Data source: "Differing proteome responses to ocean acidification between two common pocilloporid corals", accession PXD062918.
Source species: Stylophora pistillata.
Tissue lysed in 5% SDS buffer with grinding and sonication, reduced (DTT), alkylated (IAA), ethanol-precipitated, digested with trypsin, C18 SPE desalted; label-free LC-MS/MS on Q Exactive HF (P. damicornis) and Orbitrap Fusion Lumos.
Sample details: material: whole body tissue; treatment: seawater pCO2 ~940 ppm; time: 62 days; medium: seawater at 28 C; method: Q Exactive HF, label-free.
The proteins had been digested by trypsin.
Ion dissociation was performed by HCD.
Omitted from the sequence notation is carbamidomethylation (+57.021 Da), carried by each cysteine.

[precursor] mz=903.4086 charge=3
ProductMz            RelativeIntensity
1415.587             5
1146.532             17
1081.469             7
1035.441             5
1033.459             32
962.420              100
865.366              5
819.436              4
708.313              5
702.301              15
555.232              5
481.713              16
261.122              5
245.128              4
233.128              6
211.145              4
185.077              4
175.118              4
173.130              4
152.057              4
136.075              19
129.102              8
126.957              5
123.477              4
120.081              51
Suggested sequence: DDKLEFDAFYNGFLAPYFGCYR (0.90)
Mods: only the fixed ones
Calculated mass: 2707.2053 Da
Precursor error: -0.5 ppm
Share of listed intensity explained: 87%
Bonds covered: 9 of 21
Protein match: EF-hand domain-containing protein (AWC38_SpisGene4014, A0A2B4SRV3)
Protein positions: 479-500
Measured neutral mass: 2707.204 Da
Fragment matches:
mz,ion
175.12,y1
555.23,y4
702.30,y5
865.37,y6
962.42,y7
481.71,y7(2+)
1033.46,y8
1146.53,y9
1081.47,b9
1415.59,b12
708.31,b12(2+)
233.13,int PY-28
261.12,int PY
120.08,Imm-F
136.08,Imm-Y